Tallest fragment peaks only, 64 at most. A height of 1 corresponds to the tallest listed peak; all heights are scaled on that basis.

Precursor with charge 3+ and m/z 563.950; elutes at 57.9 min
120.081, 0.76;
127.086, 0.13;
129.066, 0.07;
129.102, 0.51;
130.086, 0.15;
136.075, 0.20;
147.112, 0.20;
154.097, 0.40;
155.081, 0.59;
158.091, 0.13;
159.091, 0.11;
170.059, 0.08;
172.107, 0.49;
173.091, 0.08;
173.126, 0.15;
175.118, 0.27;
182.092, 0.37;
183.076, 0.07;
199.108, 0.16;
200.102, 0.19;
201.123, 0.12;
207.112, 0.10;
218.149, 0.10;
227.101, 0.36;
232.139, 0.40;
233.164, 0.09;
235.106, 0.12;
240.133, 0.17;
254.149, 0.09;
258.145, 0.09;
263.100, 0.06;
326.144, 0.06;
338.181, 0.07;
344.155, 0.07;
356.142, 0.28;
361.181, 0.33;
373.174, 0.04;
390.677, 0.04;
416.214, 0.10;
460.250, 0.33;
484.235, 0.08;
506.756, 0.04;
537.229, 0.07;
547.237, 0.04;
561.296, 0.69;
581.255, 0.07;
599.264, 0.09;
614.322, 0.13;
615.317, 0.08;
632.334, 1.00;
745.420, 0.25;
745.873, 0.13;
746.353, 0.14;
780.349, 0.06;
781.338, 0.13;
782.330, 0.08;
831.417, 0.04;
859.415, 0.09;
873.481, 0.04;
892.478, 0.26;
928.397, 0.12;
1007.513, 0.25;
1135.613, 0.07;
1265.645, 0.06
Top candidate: QAPEEKDFLATVEGR, probability 99%
Modifications: none
Elemental formula: C73H116N20O26
Theoretical neutral mass: 1688.8370 Da
Matched intensity: 74%
Cleavages seen: 11 of 14
From protein: G-patch domain and KOW motifs-containing protein (Gpkow, Q56A08)
Precursor neutral mass: 1688.828 Da
Annotated peaks: 175.12 is y1; 232.14 is y2; 361.18 is y3; 460.25 is y4; 561.30 is y5; 632.33 is y6; 745.42 is y7; 892.48 is y8; 1007.51 is y9; 1135.61 is y10; 745.87 is y13^2; 200.10 is b2; 158.09 is y1-NH3; 344.16 is y3-NH3; 614.32 is y6-H2O; 182.09 is b2-H2O; 183.08 is b2-NH3; 537.23 is b5-H2O; 780.35 is b7-H2O; 781.34 is b7-NH3; 390.68 is b7-H2O^2; 928.40 is b8-NH3; 172.11 is a2; 155.08 is int(AT-H2O); 173.09 is int(AT); 173.13 is int(TV-CO); 199.11 is int(PE-CO); 201.12 is int(TV); 227.10 is int(PE); 235.11 is int(DF-CO); 240.13 is int(EK-H2O); 258.15 is int(EK); 263.10 is int(DF); 356.14 is int(PEE); 484.24 is int(PEEK); 599.26 is int(PEEKD); 120.08 is imm. F

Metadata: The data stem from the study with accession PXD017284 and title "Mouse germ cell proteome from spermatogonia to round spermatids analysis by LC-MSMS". Species of origin: Mus musculus. Recorded for this sample: material: male germ cells; fraction: fraction 1. The protease used was trypsin. Acquisition: HCD on Q Exactive HF.